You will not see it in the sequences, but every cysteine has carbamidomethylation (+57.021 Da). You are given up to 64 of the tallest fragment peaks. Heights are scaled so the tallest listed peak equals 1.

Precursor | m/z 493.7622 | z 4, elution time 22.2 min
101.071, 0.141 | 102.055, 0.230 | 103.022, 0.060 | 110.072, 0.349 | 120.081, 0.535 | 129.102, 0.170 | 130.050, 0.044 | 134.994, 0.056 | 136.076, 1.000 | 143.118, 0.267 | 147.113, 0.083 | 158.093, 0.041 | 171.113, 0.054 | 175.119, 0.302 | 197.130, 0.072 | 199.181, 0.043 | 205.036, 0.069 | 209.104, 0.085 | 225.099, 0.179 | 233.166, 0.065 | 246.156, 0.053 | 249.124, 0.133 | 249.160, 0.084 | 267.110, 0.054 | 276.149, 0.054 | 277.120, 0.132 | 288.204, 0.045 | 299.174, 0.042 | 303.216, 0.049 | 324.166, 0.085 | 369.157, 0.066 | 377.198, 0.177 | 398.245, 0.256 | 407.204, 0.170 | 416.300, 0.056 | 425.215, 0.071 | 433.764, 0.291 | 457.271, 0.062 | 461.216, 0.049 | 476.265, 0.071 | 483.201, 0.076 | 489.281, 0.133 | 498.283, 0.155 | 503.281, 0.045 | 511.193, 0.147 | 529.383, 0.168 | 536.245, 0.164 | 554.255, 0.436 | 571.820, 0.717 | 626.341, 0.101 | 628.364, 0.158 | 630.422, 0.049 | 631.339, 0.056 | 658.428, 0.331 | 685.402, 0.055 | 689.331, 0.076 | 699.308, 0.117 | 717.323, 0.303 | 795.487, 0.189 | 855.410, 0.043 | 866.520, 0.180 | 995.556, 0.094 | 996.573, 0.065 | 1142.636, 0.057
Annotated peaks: {"175.119": "y1", "303.216": "y2", "416.300": "y3", "529.383": "y4", "658.428": "y5", "795.487": "y6", "398.245": "y6²⁺", "866.520": "y7", "433.764": "y7²⁺", "995.556": "y8", "498.283": "y8²⁺", "1142.636": "y9", "571.820": "y9²⁺", "628.364": "y10²⁺", "225.099": "b2", "324.166": "b3", "425.215": "b4", "554.255": "b5", "717.323": "b6", "158.093": "y1-NH3", "489.281": "y8-H2O²⁺", "407.204": "b4-H2O", "536.245": "b5-H2O", "699.308": "b6-H2O", "689.331": "a6", "209.104": "int AH", "249.124": "int FE-CO", "267.110": "int HE", "277.120": "int FE", "102.055": "imm E", "110.072": "imm H", "120.081": "imm F", "136.076": "imm Y"}
Proposed peptide: HSVTEYIFEAHEIIKR - confident, 99%
Modified residues: none
Elemental formula: C90H138N24O26
Error: -0.9 ppm
Share of listed intensity explained: 75%
Bond coverage: 14 of 15
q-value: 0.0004
Protein match: Cell division control protein 53 (CDC53, Q12018)
Protein positions: 247-262
Taxon: Saccharomyces cerevisiae
Precursor neutral mass: 1971.020 Da

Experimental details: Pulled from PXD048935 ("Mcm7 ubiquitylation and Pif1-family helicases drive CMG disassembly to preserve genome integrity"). Origin (species): Saccharomyces cerevisiae. Conditions of this sample: strain: W303 background; material: cell extract immunoprecipitate; time: mid S-phase; extract: IgG immunoprecipitation, gel lane cut into 40 slices. Enzyme used for proteolysis: trypsin. For these measurements the instrument was Orbitrap Exploris 480.